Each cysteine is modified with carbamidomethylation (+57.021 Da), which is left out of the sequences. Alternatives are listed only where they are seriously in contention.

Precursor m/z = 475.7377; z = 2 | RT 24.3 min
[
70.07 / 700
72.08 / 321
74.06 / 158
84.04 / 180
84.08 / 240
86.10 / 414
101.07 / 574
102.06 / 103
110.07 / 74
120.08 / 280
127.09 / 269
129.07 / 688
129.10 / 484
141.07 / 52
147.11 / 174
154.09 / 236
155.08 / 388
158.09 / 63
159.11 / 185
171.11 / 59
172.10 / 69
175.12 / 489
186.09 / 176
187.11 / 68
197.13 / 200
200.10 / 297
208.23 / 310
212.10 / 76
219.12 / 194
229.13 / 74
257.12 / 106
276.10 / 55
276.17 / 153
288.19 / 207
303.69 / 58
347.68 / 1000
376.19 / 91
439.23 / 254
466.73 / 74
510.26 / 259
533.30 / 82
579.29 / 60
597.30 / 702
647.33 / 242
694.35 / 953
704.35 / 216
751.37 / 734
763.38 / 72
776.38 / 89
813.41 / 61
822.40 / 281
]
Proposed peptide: GAAGPSAYTR (near certain)
PTMs: none
Mass error: -0.9 ppm
Bonds covered: 8 of 9
Source protein: Glycosyl transferase (RAM_38040, A0A9R0P4J2)
Location: 125-134
Species: Amycolatopsis mediterranei
Precursor neutral mass: 949.461 Da
Peak identities: 70.07 immonium P; 74.06 immonium T; 101.07 a2; 127.09 int. GP-CO; 129.07 b2; 155.08 int. GP; 158.09 y1-NH3; 175.12 y1; 200.10 b3; 229.13 a4; 257.12 b4; 276.17 y2; 347.68 y6(2+); 376.19 y7(2+); 439.23 y3; 466.73 parent-H2O(2+); 510.26 y4; 579.29 y5-H2O; 597.30 y5; 694.35 y6; 751.37 y7; 822.40 y8

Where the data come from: The sample is from Amycolatopsis mediterranei S699. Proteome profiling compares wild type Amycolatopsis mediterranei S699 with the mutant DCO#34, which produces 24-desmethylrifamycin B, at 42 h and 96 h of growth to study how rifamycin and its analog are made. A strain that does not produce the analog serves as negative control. Recorded for this sample: material: cells. Digestion of the proteins employed trypsin. The instrument was Q Exactive.